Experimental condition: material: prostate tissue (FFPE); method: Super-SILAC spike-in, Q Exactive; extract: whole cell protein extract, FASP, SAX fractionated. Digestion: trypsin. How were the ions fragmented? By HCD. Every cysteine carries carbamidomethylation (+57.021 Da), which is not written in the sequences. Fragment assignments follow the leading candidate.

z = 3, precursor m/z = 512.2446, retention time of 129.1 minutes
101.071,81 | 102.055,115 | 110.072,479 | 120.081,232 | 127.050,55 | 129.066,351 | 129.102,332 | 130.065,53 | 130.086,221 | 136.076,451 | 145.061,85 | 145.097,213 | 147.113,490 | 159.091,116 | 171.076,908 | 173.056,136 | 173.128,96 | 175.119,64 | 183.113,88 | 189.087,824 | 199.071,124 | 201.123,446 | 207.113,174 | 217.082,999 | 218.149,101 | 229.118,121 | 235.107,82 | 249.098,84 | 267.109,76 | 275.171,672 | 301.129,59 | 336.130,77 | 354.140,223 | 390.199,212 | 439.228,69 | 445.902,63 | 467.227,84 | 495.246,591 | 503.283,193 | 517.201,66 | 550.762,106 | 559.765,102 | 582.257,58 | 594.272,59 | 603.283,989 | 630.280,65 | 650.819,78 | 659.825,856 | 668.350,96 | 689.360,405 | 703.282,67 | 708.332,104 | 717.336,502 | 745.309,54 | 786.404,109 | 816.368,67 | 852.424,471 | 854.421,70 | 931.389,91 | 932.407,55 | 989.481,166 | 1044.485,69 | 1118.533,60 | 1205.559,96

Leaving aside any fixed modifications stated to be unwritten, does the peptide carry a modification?
Yes. To report: deamidation on N10.

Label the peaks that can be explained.
internal GA-CO	101.071
imm(E)	102.055
imm(H)	110.072
internal GA	129.066
y1-H2O	129.102
y1-NH3	130.086
imm(Y)	136.076
internal N(deam)G-CO	145.061
y1	147.113
imm(W)	159.091
internal N(deam)G	173.056
a2	189.087
b2-H2O	199.071
y2-NH3	201.123
b2	217.082
y2	218.149
internal DI	229.118
internal EH-H2O	249.098
internal EH	267.109
y3	275.171
internal HY	301.129
internal SEH-H2O	336.130
internal SEH	354.140
y4	390.199
internal ISEH	467.227
y8++	495.246
y5	503.283
internal SEHY	517.201
y9-H2O++	550.762
y9++	559.765
y10-H2O++	594.272
y10++	603.283
y11-H2O++	650.819
y11++	659.825
y6	689.360
y12-H2O++	708.332
y12++	717.336
y7	852.424
y8	989.481
y9	1118.533
y10	1205.559

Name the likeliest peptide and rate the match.
1. TDISEHYWLN(deam)GAK	almost certain, 99%

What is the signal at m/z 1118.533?
m/z 1118.533, ion y9, the last 9 residues (EHYWLNGAK), charge 1+.

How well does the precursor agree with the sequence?
Theoretical m/z 512.2439; mass error +1.3 ppm.